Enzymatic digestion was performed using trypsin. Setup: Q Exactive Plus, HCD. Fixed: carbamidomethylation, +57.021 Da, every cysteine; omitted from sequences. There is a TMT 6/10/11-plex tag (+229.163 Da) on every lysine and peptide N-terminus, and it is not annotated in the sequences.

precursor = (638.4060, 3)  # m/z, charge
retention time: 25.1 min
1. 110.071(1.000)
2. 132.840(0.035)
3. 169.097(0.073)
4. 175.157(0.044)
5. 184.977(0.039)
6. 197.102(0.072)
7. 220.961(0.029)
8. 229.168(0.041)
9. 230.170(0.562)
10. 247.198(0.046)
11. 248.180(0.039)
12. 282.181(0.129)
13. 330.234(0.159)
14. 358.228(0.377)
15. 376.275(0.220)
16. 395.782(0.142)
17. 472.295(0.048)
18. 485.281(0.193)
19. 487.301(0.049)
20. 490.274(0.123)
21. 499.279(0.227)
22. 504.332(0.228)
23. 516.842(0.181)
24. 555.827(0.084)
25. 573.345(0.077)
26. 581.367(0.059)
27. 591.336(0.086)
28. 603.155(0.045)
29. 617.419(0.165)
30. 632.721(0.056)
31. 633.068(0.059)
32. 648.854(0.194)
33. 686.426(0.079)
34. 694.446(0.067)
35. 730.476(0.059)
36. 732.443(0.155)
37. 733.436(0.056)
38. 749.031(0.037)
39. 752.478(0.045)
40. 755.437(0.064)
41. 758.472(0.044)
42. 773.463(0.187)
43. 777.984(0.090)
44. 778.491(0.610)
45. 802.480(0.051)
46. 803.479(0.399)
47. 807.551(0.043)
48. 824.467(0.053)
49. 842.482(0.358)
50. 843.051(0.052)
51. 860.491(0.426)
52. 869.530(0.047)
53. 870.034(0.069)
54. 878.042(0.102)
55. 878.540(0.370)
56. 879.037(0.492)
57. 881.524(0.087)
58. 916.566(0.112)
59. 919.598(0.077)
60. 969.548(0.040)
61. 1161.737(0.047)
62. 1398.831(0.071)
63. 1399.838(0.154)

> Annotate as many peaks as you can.
intact tag = 230.170, int PAL = 282.181, a1 = 330.234, b1 = 358.228, y1 = 376.275, y3++ = 395.782, y5++ = 516.842, y6++ = 581.367, precursor-NH3+++ = 632.721, y8++ = 694.446, b5 = 752.478, y10++ = 778.491, b6 = 881.524, y4 = 919.598, y6 = 1161.737

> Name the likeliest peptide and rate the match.
1. QPALLELEGKK | 99%
Further peaks fit a co-eluting peptide: IETLSSHIADIQK (3+, m/z 638.38): b2 = 472.295, y2 = 504.332, b3 = 573.345, y3 = 617.419, b4 = 686.426, y4 = 732.443, b5 = 773.463, y5 = 803.479, b6 = 860.491, y6 = 916.566